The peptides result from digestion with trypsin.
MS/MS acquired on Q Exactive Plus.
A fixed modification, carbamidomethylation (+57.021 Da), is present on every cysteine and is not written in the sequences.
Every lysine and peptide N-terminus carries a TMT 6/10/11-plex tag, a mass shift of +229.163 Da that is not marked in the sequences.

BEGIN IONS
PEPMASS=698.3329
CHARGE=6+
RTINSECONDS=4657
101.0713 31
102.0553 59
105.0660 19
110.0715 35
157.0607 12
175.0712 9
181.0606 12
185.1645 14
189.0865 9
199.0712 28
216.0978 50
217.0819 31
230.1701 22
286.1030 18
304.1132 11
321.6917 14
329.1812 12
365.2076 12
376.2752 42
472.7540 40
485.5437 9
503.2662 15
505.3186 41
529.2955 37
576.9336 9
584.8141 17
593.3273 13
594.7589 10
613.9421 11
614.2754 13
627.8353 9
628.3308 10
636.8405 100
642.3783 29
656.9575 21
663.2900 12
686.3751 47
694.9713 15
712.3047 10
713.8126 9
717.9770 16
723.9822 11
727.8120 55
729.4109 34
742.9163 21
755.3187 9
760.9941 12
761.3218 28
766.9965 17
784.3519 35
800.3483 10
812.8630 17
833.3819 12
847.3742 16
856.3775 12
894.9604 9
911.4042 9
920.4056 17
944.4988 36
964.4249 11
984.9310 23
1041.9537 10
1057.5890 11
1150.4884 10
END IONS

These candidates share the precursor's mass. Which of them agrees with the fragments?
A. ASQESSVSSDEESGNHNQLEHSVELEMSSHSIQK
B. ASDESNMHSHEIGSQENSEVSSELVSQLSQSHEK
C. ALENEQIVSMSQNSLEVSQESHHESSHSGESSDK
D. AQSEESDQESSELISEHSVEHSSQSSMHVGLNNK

The answer is ASDESNMHSHEIGSQENSEVSSELVSQLSQSHEK, option B. b and y ions matched in the spectrum: 1 for A, 32 for B, 1 for C and 1 for D.

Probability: 99%
Labelled peaks: {"101.0713": "imm(Q)", "102.0553": "imm(E)", "110.0715": "imm(H)", "157.0607": "int SS-H2O", "175.0712": "int SS", "189.0865": "int ES-CO", "199.0712": "int ES-H2O", "216.0978": "int SQ", "217.0819": "int ES", "230.1701": "whole tag", "286.1030": "int SSE-H2O", "304.1132": "int SSE", "321.6917": "y3²⁺", "329.1812": "int SQL", "365.2076": "y4²⁺", "376.2752": "y1", "472.7540": "y6²⁺", "485.5437": "b11³⁺", "503.2662": "b3", "505.3186": "y2", "529.2955": "y7²⁺", "584.8141": "y8-NH3²⁺", "593.3273": "y8²⁺", "594.7589": "b9²⁺", "613.9421": "b15³⁺", "614.2754": "b15³⁺ iso1", "627.8353": "y9-H2O²⁺", "628.3308": "y9-NH3²⁺", "636.8405": "y9²⁺", "642.3783": "y3", "656.9575": "b16³⁺", "663.2900": "b10²⁺", "686.3751": "y10²⁺", "694.9713": "b17³⁺", "723.9822": "b18³⁺", "727.8120": "b11²⁺", "729.4109": "y4", "742.9163": "y11²⁺", "766.9965": "b19³⁺", "784.3519": "b12²⁺", "812.8630": "b13²⁺", "833.3819": "b6", "847.3742": "b14-H2O²⁺", "856.3775": "b14²⁺", "911.4042": "b15-H2O²⁺", "920.4056": "b15²⁺", "944.4988": "y6", "964.4249": "b7", "984.9310": "b16²⁺", "1041.9537": "b17²⁺", "1057.5890": "y7"}